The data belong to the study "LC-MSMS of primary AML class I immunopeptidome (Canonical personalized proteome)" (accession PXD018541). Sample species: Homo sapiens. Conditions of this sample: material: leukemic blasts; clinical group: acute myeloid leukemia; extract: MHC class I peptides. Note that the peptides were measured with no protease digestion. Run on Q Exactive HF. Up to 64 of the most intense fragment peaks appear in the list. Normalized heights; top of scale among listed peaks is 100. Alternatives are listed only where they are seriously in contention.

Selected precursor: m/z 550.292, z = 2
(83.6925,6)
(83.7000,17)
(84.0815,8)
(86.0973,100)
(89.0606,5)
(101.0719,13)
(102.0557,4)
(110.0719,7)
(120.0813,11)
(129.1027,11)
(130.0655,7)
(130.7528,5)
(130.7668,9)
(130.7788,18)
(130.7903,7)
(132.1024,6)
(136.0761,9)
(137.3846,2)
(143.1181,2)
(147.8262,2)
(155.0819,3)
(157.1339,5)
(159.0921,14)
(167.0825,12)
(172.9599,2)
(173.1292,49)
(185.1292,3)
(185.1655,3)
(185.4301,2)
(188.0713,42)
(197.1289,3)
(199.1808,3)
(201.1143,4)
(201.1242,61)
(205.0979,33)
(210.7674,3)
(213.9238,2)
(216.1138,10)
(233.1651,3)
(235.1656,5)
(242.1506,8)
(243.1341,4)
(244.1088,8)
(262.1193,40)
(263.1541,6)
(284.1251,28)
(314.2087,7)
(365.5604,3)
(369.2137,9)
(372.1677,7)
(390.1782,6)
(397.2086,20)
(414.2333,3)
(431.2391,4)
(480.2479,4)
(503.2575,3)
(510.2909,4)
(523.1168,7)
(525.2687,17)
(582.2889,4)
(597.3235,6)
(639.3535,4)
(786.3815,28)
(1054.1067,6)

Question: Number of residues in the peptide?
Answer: 10 residues long.

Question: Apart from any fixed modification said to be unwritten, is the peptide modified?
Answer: No, none.

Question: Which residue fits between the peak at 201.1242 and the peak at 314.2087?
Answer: The observed gap, 113.0845, agrees with the residue mass of leucine or isoleucine (L/I), 113.0841.

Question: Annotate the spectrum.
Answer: 205.0979 -> y1; 262.1193 -> y2; 390.1782 -> y3; 503.2575 -> y4; 786.3815 -> y7; 201.1242 -> b2; 314.2087 -> b3; 597.3235 -> b6; 244.1088 -> y2-H2O; 372.1677 -> y3-H2O; 173.1292 -> a2; 155.0819 -> int. PG; 242.1506 -> int. IQ; 243.1341 -> int. EI; 284.1251 -> int. PGE; 397.2086 -> int. LPGE; 525.2687 -> int. PGEIQ; 582.2889 -> int. PGEIQG; 86.0973 -> immonium L/I; 101.0719 -> immonium Q; 102.0557 -> immonium E; 159.0921 -> immonium W

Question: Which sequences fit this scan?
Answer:
1) TVLPGEIQGW	almost certain